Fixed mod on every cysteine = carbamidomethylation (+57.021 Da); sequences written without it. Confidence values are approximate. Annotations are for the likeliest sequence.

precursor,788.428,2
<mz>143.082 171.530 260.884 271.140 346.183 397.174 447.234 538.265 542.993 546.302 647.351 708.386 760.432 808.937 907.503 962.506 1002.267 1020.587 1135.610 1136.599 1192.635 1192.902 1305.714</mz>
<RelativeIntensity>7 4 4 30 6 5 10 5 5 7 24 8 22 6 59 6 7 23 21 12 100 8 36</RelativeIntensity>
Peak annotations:
346.183 y3 +GNR
447.234 y4 +T
546.302 y5 +V
647.351 y6 +T
760.432 y7 +I
907.503 y8 +F
1020.587 y9 +I
1135.610 y10 +D
1192.635 y11 +G
1305.714 y12 +I
143.082 b2 +AA
271.140 b3 +Q
708.386 y13-H2O 2+
538.265 b6-H2O
Assignment: AAQIGDIFITVTGNR
Confidence in the match: secure, 99%
Elemental formula: C69H114N20O22
Explained intensity: 86%
Bonds covered: 11 of 14
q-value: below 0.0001
Organism: Ferrimicrobium acidiphilum
Observed mass: 1574.841 Da

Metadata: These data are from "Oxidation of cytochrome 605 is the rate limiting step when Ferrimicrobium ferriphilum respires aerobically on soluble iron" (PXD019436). The sample was sourced from Ferrimicrobium acidiphilum DSM 19497. Conditions of this sample: strain: DSM 19497; material: cells. Cleaved with trypsin. Fragmentation: HCD; instrument: Orbitrap Fusion.